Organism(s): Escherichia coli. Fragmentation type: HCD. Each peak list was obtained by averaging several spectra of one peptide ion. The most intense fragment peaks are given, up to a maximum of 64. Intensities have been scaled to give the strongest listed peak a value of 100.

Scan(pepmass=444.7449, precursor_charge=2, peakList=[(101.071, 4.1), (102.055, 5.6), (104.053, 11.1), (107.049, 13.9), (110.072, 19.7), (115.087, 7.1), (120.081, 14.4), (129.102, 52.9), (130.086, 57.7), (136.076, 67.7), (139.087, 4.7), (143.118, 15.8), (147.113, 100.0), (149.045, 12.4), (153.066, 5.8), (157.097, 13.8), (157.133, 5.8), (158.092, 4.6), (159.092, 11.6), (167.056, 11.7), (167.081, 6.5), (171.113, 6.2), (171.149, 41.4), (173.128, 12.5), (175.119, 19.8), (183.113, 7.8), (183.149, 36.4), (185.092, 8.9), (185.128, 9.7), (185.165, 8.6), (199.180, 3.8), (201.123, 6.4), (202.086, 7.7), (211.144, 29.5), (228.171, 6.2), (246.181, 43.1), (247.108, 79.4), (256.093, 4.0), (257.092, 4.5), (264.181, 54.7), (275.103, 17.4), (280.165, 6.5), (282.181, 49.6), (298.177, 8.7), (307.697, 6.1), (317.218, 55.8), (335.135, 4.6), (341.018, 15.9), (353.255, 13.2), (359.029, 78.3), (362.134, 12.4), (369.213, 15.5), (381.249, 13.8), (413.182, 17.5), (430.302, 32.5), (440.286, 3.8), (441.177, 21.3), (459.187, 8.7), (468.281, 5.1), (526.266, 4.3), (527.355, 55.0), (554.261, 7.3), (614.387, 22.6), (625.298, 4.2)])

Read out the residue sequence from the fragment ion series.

Precursor m/z = 444.7449, charge = 2+, neutral mass = 887.475 Da.

y ladder (C-terminus first), start = water + proton (19.018):
y1 147.113: +128.095 = K
y2 246.181: +99.068 = V
y3 317.218: +71.037 = A
y4 430.302: +113.084 = L/I
y5 527.355: +97.053 = P
y6 614.387: +87.032 = S
MH+ exceeds the last y ion by 274.10, corresponding to a gap, not read here

Reading the b ions from the N-terminus, with a proton (1.007) as the start:
b 275.103: +274.096 = a gap, not read here
b 362.134: +87.031 = S
b 459.187: +97.053 = P

So far the sequence reads <274.096>SPLAVK, with masses in place of the unread parts. L is written for L/I.

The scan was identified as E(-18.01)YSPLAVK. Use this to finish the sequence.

The gap of 274.096 is E(-18.01)Y, calculated 274.095.
Whole peptide: calculated 887.475 Da, measured 887.475.

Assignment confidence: firm, 99%
Peaks accounted for: 147.113 is y1, 247.108 is a2, 136.076 is imm. Y, 130.086 is y1-NH3, 317.218 is y3, 527.355 is y5, 264.181 is y5²⁺, 129.102 is y1-H2O, 282.181 is int(PLA), 246.181 is y2, 183.149 is int(PL-CO), 430.302 is y4, 211.144 is int(PL), 614.387 is y6, 441.177 is b4-H2O, 275.103 is b2, 143.118 is int(AV-CO), 369.213 is int(SPLA), 381.249 is int(PLAV), 157.097 is int(SP-CO), 362.134 is b3, 185.128 is int(LA), 185.092 is int(SP), 298.177 is int(SPL), 459.187 is b4, 554.261 is b5-H2O, 167.081 is int(SP-H2O), 280.165 is int(SPL-H2O), 228.171 is y2-H2O, 171.113 is int(AV), 307.697 is y6²⁺, 157.133 is int(LA-CO), 257.092 is b2-H2O, 625.298 is b6-H2O